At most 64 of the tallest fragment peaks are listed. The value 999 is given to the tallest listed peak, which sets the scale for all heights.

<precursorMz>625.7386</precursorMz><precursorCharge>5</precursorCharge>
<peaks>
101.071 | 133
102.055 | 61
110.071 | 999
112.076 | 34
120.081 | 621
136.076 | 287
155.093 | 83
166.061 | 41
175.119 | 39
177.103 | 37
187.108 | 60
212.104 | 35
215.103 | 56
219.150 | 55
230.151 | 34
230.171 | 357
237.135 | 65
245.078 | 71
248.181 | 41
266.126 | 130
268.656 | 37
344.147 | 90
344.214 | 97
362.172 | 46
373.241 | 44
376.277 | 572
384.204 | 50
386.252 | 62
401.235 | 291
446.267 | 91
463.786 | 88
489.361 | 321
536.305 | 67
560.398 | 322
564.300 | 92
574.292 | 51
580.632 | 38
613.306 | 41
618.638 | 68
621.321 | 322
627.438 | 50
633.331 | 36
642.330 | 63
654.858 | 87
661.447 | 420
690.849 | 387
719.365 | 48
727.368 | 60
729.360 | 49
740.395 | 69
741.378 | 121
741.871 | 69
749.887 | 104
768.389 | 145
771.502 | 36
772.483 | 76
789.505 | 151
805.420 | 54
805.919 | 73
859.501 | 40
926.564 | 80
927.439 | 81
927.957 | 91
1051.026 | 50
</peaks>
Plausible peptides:
#1 NGYGFINRNDTK[TMT6plex]EDVFVHQTAIK[TMT6plex] - 90%
PTMs: a TMT 6/10/11-plex tag on K12 and a TMT 6/10/11-plex tag on K23
Calculated mass: 3123.6507 Da
Precursor error: +1.9 ppm
Share of listed intensity explained: 63%
Backbone bonds with an ion: 8 of 22
Residues the ladder does not order: N1-K12, E13-D14, V15-V17
Peaks accounted for: imm Q 101.07 | imm E 102.06 | imm H 110.07 | imm F 120.08 | imm Y 136.08 | internal DV-CO 187.11 | internal DV 215.10 | whole tag 230.17 | internal VH 237.14 | internal ED 245.08 | internal HQ 266.13 | internal EDV 344.15 | internal DVF 362.17 | y1 376.28 | internal FVH 384.20 | y5-H2O(2+) 386.25 | y6(2+) 463.79 | y2 489.36 | y3 560.40 | b14(3+) 618.64 | y4 661.45 | y5-H2O 771.50 | y5-NH3 772.48 | y5 789.51 | b12(2+) 805.42 | b12(2+) M+1 805.92 | y6 926.56

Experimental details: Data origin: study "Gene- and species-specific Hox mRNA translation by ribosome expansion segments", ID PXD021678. Taxon: Mus musculus. Conditions of this sample: strain: C3H/10T1/2; material: cell lysate; extract: 4xS1m aptamer RNA pulldown, RNase A eluate. Digest: trypsin. These are HCD spectra acquired on LTQ Orbitrap Elite.